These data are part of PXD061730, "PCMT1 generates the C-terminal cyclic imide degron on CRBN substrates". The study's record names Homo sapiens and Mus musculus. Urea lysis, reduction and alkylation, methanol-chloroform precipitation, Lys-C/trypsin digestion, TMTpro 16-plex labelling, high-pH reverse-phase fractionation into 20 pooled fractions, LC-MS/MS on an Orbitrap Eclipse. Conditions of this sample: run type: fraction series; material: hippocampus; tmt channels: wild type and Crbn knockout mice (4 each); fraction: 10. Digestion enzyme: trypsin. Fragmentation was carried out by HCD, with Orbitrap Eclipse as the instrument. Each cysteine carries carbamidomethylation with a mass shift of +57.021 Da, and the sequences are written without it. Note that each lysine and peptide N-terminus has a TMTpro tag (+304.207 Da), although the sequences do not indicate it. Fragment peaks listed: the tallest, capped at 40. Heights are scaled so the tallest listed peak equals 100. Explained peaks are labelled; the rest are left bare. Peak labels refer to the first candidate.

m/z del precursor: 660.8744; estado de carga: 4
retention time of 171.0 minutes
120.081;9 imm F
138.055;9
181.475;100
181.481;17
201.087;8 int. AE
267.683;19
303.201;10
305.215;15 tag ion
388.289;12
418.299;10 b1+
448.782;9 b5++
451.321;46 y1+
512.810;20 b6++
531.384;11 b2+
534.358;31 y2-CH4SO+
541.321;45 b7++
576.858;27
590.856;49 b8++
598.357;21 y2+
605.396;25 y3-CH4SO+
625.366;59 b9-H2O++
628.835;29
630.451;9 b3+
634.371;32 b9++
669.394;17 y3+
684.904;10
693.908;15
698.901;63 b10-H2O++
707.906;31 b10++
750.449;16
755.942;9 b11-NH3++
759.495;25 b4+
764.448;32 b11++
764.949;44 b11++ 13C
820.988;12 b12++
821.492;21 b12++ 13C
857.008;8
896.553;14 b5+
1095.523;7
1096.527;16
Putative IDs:
* LLVEHQGVSFLLAEMAM[Oxidation]K, probability 99%
Calculated monoisotopic mass: 2639.4676 Da
Precursor mass error: +0.3 ppm
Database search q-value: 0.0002
Source protein: Medium-chain specific acyl-CoA dehydrogenase, mitochondrial (Acadm, P45952)
Protein positions: 312-329
Taxon: Mus musculus
Neutral mass: 2639.468 Da
Order not shown by the fragments: A13-M15